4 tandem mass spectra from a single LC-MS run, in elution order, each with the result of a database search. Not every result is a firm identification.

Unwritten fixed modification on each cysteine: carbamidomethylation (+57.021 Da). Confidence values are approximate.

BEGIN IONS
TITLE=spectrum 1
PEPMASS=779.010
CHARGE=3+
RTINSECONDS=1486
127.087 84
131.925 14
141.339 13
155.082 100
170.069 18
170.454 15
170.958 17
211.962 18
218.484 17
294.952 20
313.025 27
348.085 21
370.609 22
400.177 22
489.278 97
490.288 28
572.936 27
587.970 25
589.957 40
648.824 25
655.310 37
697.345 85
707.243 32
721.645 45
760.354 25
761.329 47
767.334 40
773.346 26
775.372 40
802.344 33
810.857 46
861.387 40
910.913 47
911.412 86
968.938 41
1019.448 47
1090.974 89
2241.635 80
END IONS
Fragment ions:
489.278  y4+
775.372  y7+ +GNN(+0.98)
767.334  y15++
810.857  y16++ +S
910.913  y18++ +TV
1090.974  y22++
155.082  b2+ +GP
400.177  b5+ +SGT
802.344  b9+
127.087  a2+
773.346  precursor-NH3+++
911.412  y18++ M+1
Putative IDs:
* GPSGTDTVSGQSNSGNNGNN(+0.98)GKER | 85%
* something else | 15%
Monoisotopic mass: 2334.0068 Da

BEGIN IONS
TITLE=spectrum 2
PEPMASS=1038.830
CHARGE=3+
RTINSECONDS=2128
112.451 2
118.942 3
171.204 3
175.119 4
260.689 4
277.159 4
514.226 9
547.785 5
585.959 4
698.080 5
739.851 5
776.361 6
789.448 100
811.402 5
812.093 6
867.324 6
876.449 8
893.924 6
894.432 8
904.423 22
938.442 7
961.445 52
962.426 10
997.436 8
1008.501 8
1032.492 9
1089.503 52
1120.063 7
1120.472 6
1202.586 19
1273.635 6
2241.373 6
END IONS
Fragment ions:
175.119  y1+ +R
776.361  y8+
904.423  y10+ +GA
961.445  y11+ +G
1089.503  y13+ +GA
1202.586  y14+ +L
1273.635  y15+ +A
893.924  y20++
997.436  b11-NH3+
514.226  int PSNQS
894.432  y20++ M+1
Putative IDs:
* TNGNNGTNGALVQSPSNQSALGAGGANSNGSAAR | 90%
Monoisotopic mass: 3113.4471 Da

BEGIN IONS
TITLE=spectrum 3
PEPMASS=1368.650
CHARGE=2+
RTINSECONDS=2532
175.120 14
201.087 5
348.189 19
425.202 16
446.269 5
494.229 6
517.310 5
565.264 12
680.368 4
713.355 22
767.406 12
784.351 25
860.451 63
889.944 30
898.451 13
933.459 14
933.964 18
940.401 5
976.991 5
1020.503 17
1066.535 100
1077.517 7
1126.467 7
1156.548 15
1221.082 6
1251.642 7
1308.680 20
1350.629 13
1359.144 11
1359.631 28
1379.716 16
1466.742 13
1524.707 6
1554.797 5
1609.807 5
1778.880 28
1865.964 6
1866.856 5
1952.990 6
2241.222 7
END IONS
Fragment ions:
175.120  y1+ +R
446.269  y4+ +SAL
517.310  y5+ +A
680.368  y6+ +Y
767.406  y7+ +S
898.451  y8+ +M
1066.535  y10+ +PA
1251.642  y12+ +GK
1308.680  y13+ +G
1379.716  y14+ +A
1466.742  y15+ +S
1778.880  y18+ +PQS
889.944  y18++
933.459  y19++ +S
976.991  y20++ +S
1020.503  y21++ +S
1077.517  y22++ +N
1156.548  y24++ +SA
1221.082  y25++ +E
425.202  b4+
784.351  b8+
494.229  b5-H2O+
565.264  b6-H2O+
940.401  b10-H2O+
1359.631  precursor-H2O++
201.087  int AE
933.964  y19++ M+1
Putative IDs:
* (-17.03)-QIAESANSSSPQSSAGGKPAMSYASALR | 99%
Monoisotopic mass: 2735.2821 Da

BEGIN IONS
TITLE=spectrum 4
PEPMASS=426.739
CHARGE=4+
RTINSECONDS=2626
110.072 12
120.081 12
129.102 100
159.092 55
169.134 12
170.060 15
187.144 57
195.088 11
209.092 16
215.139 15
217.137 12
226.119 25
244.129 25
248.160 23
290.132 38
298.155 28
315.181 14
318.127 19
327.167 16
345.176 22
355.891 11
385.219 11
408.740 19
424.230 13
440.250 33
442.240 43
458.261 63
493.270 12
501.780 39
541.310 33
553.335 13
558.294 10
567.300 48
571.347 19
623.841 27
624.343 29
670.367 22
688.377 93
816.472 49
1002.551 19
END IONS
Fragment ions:
248.160  y2+ +TK
129.102  y1-H2O+
120.081  immonium F
Putative IDs:
* ATDGILFLGKVENPTK selected as M+1 | 40%
* something else | 60%

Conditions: The sample was taken from Homo sapiens. Protein digestion was performed with trypsin. MS/MS fragmentation: HCD.